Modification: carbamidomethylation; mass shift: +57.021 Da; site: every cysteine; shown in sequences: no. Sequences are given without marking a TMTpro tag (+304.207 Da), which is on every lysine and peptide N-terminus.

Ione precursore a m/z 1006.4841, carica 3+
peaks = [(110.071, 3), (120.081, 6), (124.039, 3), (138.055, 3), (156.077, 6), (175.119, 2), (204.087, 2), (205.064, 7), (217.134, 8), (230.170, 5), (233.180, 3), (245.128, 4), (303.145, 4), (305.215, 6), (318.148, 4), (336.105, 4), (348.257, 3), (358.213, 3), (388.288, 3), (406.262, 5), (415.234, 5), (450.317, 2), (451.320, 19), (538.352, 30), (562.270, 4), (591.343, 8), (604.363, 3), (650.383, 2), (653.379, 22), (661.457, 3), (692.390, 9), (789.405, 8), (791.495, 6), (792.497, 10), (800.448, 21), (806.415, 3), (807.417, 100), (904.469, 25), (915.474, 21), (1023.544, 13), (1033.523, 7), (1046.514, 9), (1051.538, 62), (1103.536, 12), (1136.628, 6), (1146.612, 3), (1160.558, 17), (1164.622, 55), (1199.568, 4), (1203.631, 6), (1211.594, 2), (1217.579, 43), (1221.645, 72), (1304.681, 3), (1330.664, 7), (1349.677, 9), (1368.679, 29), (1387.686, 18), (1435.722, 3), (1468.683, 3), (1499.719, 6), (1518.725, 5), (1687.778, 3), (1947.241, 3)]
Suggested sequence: TGQTDPFLGM[Oxidation]MMGLGGGMDFDSK, very likely
Calculated mass: 3016.4300 Da; Cleavages seen: 21 of 22; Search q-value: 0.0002; Neutral mass: 3016.430 Da; Order not shown by the fragments: G2-Q3
Peak assignments: 451.320 (y1 +K), 538.352 (y2 +S), 653.379 (y3 +D), 800.448 (y4 +F), 915.474 (y5 +D), 1046.514 (y6 +M), 1103.536 (y7 +G), 1160.558 (y8 +G), 1217.579 (y9 +G), 1330.664 (y10 +L), 1387.686 (y11 +G), 1518.725 (y12 +M), 406.262 (b1 +T), 591.343 (b3 +GQ), 692.390 (b4 +T), 807.417 (b5 +D), 904.469 (b6 +P), 1051.538 (b7 +F), 1164.622 (b8 +L), 1221.645 (b9 +G), 1368.679 (b10 +M[Oxidation]), 1499.719 (b11 +M), 1687.778 (b13 +MG), 1199.568 (y9-18), 789.405 (b5-18), 1033.523 (b7-18), 1146.612 (b8-18), 1203.631 (b9-18), 1304.681 (b10-64), 1435.722 (b11-64), 1023.544 (a7), 1136.628 (a8), 205.064 (int GM[Oxidation]), 217.134 (int PF-28), 245.128 (int PF), 318.148 (int LGM[Oxidation]), 336.105 (int GM[Oxidation]M), 358.213 (int PFL), 415.234 (int PFLG), 562.270 (int PFLGM[Oxidation]), 120.081 (imm. F), 305.215 (tag ion)

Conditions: This one is from Rattus norvegicus. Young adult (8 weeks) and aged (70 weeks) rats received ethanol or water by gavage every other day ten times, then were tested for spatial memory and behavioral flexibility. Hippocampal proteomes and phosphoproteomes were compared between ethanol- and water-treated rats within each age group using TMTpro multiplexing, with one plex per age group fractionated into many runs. Enzymatic digestion was performed using trypsin. The instrument used was Q Exactive HF.